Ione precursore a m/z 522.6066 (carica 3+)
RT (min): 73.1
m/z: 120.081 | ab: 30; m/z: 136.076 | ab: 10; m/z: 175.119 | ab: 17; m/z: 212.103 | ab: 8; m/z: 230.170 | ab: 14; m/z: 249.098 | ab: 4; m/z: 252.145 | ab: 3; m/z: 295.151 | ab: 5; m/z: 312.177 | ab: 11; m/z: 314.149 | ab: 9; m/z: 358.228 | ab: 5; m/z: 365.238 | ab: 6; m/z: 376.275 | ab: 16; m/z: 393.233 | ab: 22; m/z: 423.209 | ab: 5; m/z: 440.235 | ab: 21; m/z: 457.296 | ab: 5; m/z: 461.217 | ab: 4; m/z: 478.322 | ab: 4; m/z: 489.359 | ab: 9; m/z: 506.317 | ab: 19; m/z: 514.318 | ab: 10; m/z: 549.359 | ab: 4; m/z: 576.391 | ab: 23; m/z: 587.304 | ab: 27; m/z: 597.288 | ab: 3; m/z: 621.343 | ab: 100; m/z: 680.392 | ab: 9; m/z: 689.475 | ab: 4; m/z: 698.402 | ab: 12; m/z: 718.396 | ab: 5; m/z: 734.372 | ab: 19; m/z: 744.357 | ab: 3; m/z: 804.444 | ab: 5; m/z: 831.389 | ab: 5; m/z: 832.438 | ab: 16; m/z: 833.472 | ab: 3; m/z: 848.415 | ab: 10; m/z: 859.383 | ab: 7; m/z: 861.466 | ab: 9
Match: [+229.1629]-YLDPNFFQHR [confident, 99%]
Elemental formula: C71[13C]4H105N18[15N]O18 | Calculated mass: 1564.7990 Da | Cleavages seen: 9 of 9 | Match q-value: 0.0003 | From protein: Transmembrane 9 superfamily member (TM9SF3, Q9VRN1) | Location: 214-223 | Protein's organism: Drosophila melanogaster | Neutral mass: 1564.798 Da
Fragment matches:
m/z 175.12: y(1)
m/z 312.18: y(2)
m/z 440.24: y(3)
m/z 587.30: y(4)
m/z 734.37: y(5)
m/z 848.42: y(6)
m/z 393.23: b(1)
m/z 506.32: b(2)
m/z 621.34: b(3)
m/z 718.40: b(4)
m/z 832.44: b(5)
m/z 295.15: y(2)-NH3
m/z 423.21: y(3)-NH3
m/z 831.39: y(6)-NH3
m/z 365.24: a(1)
m/z 478.32: a(2)
m/z 804.44: a(5)
m/z 212.10: internal PN
m/z 120.08: imm(F)
m/z 136.08: imm(Y)
m/z 230.17: cleaved tag

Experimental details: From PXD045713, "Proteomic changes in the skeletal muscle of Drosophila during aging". Sample source (organism): Drosophila melanogaster. The sample: run type: fraction series; strain: w1118; material: thorax (skeletal muscle), male; mixed conditions: age 1 week and 8 weeks; fraction: 4. The proteins were cleaved with trypsin. The peptide ions were fragmented by HCD; the mass spectrometer was Orbitrap Fusion.